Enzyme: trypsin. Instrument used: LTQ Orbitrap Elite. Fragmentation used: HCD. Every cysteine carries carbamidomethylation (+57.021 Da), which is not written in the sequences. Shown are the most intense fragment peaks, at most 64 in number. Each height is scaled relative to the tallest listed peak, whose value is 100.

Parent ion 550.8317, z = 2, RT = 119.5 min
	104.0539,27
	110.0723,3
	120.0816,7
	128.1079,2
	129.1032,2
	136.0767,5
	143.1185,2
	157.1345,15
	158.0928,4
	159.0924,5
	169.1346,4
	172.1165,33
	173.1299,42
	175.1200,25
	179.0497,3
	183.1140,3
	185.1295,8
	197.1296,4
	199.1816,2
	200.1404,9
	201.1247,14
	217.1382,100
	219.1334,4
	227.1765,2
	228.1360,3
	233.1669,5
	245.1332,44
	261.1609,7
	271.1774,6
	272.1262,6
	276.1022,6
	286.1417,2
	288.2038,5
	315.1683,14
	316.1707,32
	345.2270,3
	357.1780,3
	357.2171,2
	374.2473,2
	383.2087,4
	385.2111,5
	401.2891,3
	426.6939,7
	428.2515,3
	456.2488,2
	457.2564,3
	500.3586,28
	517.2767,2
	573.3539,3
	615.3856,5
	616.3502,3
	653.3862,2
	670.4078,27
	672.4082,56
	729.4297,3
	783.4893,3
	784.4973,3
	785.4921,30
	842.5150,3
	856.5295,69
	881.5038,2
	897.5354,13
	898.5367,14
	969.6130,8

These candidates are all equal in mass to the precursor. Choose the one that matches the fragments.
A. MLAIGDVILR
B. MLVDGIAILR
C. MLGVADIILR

Option: A; peptide: MLAIGDVILR.

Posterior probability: 0.99
Identified fragments:
  217.1382 a2
  856.5295 y8
  672.4082 y6
  245.1332 b2
  316.1707 b3
  785.4921 y7
  500.3586 y4
  104.0539 immonium M
  175.1200 y1
  157.1345 internal LA-CO
  969.6130 y9
  185.1295 internal LA
  272.1262 internal GDV
  271.1774 y2-NH3
  615.3856 y5
  385.2111 internal IGDV
  288.2038 y2
  158.0928 y1-NH3
  357.1780 internal AIGD
  401.2891 y3
  286.1417 internal IGD
  199.1816 internal IL-CO
  227.1765 internal IL